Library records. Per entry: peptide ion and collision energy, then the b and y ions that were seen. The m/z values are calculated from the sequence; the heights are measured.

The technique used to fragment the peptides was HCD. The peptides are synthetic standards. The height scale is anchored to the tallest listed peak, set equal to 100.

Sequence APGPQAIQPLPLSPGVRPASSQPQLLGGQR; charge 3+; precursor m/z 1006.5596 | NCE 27
BEGIN PEAKS
169.097=14.4 "b2";
175.119=17.1 "y1";
226.119=18.5 "b3";
451.230=29.4 "b5";
522.267=36.5 "b6";
635.351=37.2 "b7";
763.410=34.0 "b8";
874.482=13.3 "y17++";
974.540=14.2 "y19++";
1023.066=25.4 "y20++";
1128.135=100.0 "y22++";
1183.683=26.4 "b12";
1192.164=61.4 "y23++";
1248.706=27.4 "y24++"
END PEAKS

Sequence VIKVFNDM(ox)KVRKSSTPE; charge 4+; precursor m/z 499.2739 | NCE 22
BEGIN PEAKS
148.060=7.0 "y1";
213.160=10.4 "b2";
245.113=24.0 "y2";
341.255=0.9 "b3";
393.545=8.4 "y10+++";
440.323=1.0 "b4";
516.296=1.2 "y9++";
518.924=2.1 "y13+++";
546.299=1.2 "b9++";
551.947=7.4 "y14+++";
583.994=39.6 "b15+++";
589.814=1.6 "y10++";
594.645=100.0 "y15+++";
616.345=3.4 "b16+++";
632.340=42.8 "y16+++";
647.327=2.5 "y11++";
704.348=2.2 "y12++";
777.883=3.6 "y13++";
816.461=2.9 "b7";
827.417=3.1 "y14++";
891.464=1.2 "y15++"
END PEAKS

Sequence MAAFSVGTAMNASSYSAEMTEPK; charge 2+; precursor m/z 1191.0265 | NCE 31
BEGIN PEAKS
147.113=6.6 "y1";
203.085=43.7 "b2";
244.166=78.7 "y2";
274.122=100.0 "b3";
373.208=9.4 "y3";
421.190=13.9 "b4";
474.256=26.0 "y4";
508.222=14.0 "b5";
605.296=40.7 "y5";
607.291=7.4 "b6";
615.271=4.7 "y11++";
734.339=26.2 "y6";
765.360=4.5 "b8";
805.376=23.6 "y7";
836.397=4.5 "b9";
892.408=40.8 "y8";
937.419=1.8 "y18++";
967.438=1.7 "b10";
1055.471=23.6 "y9";
1081.480=1.7 "b11";
1142.503=32.3 "y10";
1152.518=7.2 "b12";
1229.535=53.8 "y11";
1300.573=38.1 "y12";
1414.615=43.8 "y13";
1545.656=50.8 "y14";
1616.693=29.8 "y15";
1717.741=14.6 "y16";
1774.762=54.7 "y17";
1873.831=9.4 "y18";
1960.863=9.3 "y19"
END PEAKS

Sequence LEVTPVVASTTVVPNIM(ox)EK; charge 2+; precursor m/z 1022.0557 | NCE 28
BEGIN PEAKS
147.113=1.1 "y1";
243.134=20.5 "b2";
276.155=1.2 "y2";
342.202=12.1 "b3";
423.191=9.5 "y3";
443.250=22.5 "b4";
536.275=1.1 "y4";
540.303=3.5 "b5";
639.371=12.8 "b6";
650.318=1.0 "y5";
738.440=16.8 "b7";
747.371=100.0 "y6";
800.934=30.3 "y15++";
809.477=8.1 "b8";
846.439=34.7 "y7";
851.458=8.8 "y16++";
896.509=4.7 "b9";
945.507=13.9 "y8";
997.556=2.0 "b10";
1046.555=17.3 "y9";
1147.603=15.2 "y10";
1197.672=3.7 "b12";
1234.635=30.2 "y11";
1296.741=4.5 "b13";
1305.672=33.4 "y12";
1404.740=13.0 "y13";
1600.861=17.6 "y15"
END PEAKS

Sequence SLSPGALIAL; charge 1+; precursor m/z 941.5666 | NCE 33
BEGIN PEAKS
132.102=1.8 "y1";
201.123=23.2 "b2";
203.139=13.2 "y2";
288.155=22.1 "b3";
316.223=5.1 "y3";
429.307=4.1 "y4";
442.230=6.0 "b5";
513.267=78.9 "b6";
626.351=100.0 "b7";
654.419=87.3 "y7";
739.435=22.8 "b8";
741.451=7.6 "y8";
810.472=7.8 "b9"
END PEAKS

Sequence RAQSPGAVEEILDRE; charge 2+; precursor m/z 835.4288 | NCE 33
BEGIN PEAKS
148.060=13.6 "y1";
228.146=5.0 "b2";
304.162=100.0 "y2";
356.204=10.8 "b3";
384.212=9.0 "b8++";
419.188=6.4 "y3";
443.236=13.0 "b4";
513.254=9.8 "b10++";
532.273=6.1 "y4";
614.314=6.6 "y11++";
645.357=22.8 "y5";
668.347=14.0 "b7";
761.902=29.3 "b14++";
767.416=9.6 "b8";
774.399=23.2 "y6";
896.458=28.8 "b9";
903.442=5.3 "y7";
1025.501=46.2 "b10";
1130.569=9.5 "y10";
1138.585=16.6 "b11";
1227.622=32.6 "y11";
1251.669=12.0 "b12";
1314.654=13.2 "y12";
1366.696=49.0 "b13";
1513.749=8.2 "y14"
END PEAKS

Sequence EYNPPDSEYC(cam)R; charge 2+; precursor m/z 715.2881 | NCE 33
BEGIN PEAKS
175.119=3.0 "y1";
293.113=9.7 "b2";
335.150=3.2 "y2";
407.156=3.5 "b3";
463.687=20.6 "y7++";
498.213=8.4 "y3";
504.209=0.4 "b4";
512.214=100.0 "y8++";
569.235=1.3 "y9++";
627.255=3.3 "y4";
714.288=19.1 "y5";
829.315=11.5 "y6";
926.367=45.8 "y7";
1023.420=51.7 "y8";
1137.463=7.7 "y9"
END PEAKS

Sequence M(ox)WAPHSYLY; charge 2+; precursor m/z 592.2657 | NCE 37
BEGIN PEAKS
182.081=100.0 "y1";
295.165=33.9 "y2";
320.139=47.2 "b5++";
334.122=55.0 "b2";
363.655=43.5 "b6++";
390.190=26.7 "y6++";
405.159=45.2 "b3";
445.187=4.4 "b7++";
458.229=4.4 "y3";
502.212=13.5 "b4";
639.271=15.2 "b5";
682.320=18.7 "y5";
726.303=22.6 "b6";
779.372=24.1 "y6";
850.409=8.9 "y7";
889.366=13.7 "b7";
1002.450=2.6 "b8"
END PEAKS

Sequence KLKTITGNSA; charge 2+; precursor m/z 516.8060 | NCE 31
BEGIN PEAKS
177.087=100.0 "y2";
242.186=22.7 "b2";
291.130=6.0 "y3";
343.234=7.1 "b6++";
370.281=17.6 "b3";
428.766=7.4 "b8++";
449.199=16.3 "y5";
471.329=9.6 "b4";
472.282=30.4 "b9++";
562.283=6.7 "y6";
584.413=21.0 "b5";
685.461=20.0 "b6";
742.482=27.5 "b7";
791.426=29.6 "y8";
856.525=53.7 "b8";
904.510=24.7 "y9";
943.557=7.6 "b9"
END PEAKS

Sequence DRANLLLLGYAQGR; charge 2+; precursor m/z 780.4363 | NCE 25
BEGIN PEAKS
175.119=6.6 "y1";
272.135=4.4 "b2";
343.172=3.6 "b3";
594.299=3.5 "y5";
651.321=6.5 "y6";
683.383=3.0 "b6";
722.923=100.0 "y13++";
764.405=5.7 "y7";
796.468=2.9 "b7";
877.489=4.1 "y8";
909.552=5.2 "b8";
990.573=3.2 "y9";
1129.636=2.0 "b10";
1217.700=2.1 "y11";
1288.737=3.9 "y12";
1385.754=2.6 "b13"
END PEAKS

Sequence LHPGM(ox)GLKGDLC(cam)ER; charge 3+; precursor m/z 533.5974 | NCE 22
BEGIN PEAKS
175.119=0.5 "y1";
251.150=38.0 "b2";
348.203=0.2 "b3";
425.734=0.2 "b8++";
439.213=0.2 "y7++";
511.758=0.2 "b10++";
524.266=0.2 "y9++";
577.276=1.0 "y4";
597.784=0.2 "y10++";
626.295=1.0 "y11++";
674.821=100.0 "y12++";
722.365=0.6 "b7";
749.325=1.5 "y6";
877.420=0.5 "y7"
END PEAKS